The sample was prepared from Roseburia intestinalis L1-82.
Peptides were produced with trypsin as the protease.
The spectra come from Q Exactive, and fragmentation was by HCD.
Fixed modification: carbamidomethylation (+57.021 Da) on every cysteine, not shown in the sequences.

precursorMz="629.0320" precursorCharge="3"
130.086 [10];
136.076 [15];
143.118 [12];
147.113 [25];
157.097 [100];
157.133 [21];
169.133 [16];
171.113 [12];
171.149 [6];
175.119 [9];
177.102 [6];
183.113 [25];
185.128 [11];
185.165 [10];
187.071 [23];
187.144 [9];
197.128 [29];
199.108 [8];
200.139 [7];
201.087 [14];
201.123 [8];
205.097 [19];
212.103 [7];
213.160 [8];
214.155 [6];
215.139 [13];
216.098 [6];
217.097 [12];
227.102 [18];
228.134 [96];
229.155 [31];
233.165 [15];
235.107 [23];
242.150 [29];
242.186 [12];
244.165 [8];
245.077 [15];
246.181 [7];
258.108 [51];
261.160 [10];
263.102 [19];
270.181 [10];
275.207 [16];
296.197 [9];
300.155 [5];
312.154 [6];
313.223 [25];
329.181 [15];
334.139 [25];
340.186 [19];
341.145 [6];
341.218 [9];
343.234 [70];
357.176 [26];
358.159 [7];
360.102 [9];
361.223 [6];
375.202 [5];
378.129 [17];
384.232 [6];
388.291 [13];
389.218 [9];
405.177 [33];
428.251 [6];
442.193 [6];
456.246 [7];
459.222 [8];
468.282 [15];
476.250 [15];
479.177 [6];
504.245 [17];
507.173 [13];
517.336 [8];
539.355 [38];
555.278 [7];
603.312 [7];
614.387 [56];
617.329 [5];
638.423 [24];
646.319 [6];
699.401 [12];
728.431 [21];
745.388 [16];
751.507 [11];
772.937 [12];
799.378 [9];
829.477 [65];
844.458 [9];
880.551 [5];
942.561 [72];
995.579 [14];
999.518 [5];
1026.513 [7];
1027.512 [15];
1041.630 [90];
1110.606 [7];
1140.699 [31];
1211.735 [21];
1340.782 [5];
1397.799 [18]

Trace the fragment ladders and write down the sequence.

Neutral precursor mass: 1884.074 Da, from m/z 629.0320 at charge 3+.

The y ladder begins at 19.018 (water plus a proton) and is read from the C-terminus:
y1 147.113: +128.095 = K
y2 275.207: +128.094 = K
y3 388.291: +113.084 = L/I
y4 517.336: +129.045 = E
y5 614.387: +97.051 = P
y6 728.431: +114.044 = N
y7 829.477: +101.046 = T
y8 942.561: +113.084 = L/I
y9 1041.630: +99.069 = V
y10 1140.699: +99.069 = V
y11 1211.735: +71.036 = A
y12 1340.782: +129.047 = E
y13 1397.799: +57.017 = G
The gap from the last y ion to the whole peptide (MH+) is 487.28, which corresponds to unidentified residues

b series, reading in from the N-terminus, initial value a proton (1.007):
b 157.097: +156.090 = a gap, perhaps R, or G + V
b 228.134: +71.037 = A
b 341.218: +113.084 = L/I
b 745.388: +404.170 = unidentified residues
b 844.458: +99.070 = V

b 341.218 plus y 1397.799 differs from the neutral mass plus two protons by 147.07 = F

Result: {156.090}ALFGEAVVLTNPELKK, incomplete where a mass is shown. Leu and Ile weigh the same, so both are written L.

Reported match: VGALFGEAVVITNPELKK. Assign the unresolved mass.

156.090: VG, 156.090 by calculation
Whole peptide: calculated 1884.072 Da, measured 1884.074.

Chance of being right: 99%
Peak labels: 130.086 y1-NH3, 147.113 y1, 157.097 b2, 200.139 a3, 228.134 b3, 242.150 int. GAL, 258.108 int. GEA, 270.181 int. AVV, 275.207 y2, 300.155 int. EAV, 313.223 a4, 329.181 int. ITN, 334.139 int. FGE, 340.186 int. PEL, 341.145 int. NPE, 341.218 b4, 357.176 int. GEAV, 388.291 y3, 389.218 int. GALF, 405.177 int. FGEA, 428.251 int. VITN, 442.193 int. TNPE, 468.282 int. PELK, 517.336 y4, 614.387 y5, 699.401 y13 2+, 728.431 y6, 745.388 b8, 772.937 y14 2+, 829.477 y7, 844.458 b9, 942.561 y8, 1041.630 y9, 1140.699 y10, 1211.735 y11, 1340.782 y12, 1397.799 y13
Probable second peptide in the scan: FDDEIVPVPVK (2+), giving 246.181 y2, 263.102 b2, 343.234 y3, 378.129 b3, 507.173 b4, 539.355 y5, 638.423 y6, 751.507 y7, 880.551 y8, 995.579 y9, 1110.606 y10